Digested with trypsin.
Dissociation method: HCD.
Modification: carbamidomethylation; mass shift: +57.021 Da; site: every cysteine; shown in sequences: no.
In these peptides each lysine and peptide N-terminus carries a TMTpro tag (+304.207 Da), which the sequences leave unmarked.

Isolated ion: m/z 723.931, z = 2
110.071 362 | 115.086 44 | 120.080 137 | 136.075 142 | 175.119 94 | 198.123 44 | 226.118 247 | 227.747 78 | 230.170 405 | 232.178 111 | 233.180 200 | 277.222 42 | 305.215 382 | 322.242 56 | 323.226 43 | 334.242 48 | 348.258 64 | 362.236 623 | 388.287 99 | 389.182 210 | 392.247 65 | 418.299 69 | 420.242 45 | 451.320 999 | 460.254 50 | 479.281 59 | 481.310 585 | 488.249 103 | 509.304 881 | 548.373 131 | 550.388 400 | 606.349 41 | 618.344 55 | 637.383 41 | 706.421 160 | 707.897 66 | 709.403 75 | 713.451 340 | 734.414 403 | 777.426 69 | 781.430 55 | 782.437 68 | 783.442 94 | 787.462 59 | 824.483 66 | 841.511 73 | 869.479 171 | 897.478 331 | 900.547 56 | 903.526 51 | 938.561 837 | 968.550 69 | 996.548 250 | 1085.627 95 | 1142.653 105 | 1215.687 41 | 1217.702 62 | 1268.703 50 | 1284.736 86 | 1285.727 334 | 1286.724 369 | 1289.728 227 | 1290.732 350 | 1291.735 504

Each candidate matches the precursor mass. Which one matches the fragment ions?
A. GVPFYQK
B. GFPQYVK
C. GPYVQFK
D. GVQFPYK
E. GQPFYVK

Best fit: B

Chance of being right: 99%
Fragment assignments: F immonium at 120.080, Y immonium at 136.075, int. PQ-28 at 198.123, int. PQ at 226.118, intact tag at 305.215, a1 at 334.242, b1 at 362.236, int. PQY at 389.182, y1 at 451.320, a2 at 481.310, int. PQYV at 488.249, b2 at 509.304, y2 at 550.388, a4 at 706.421, y3 at 713.451, b4 at 734.414, y4-17 at 824.483, y4 at 841.511, a5 at 869.479, b5 at 897.478, y5 at 938.561, a6 at 968.550, b6 at 996.548, y6 at 1085.627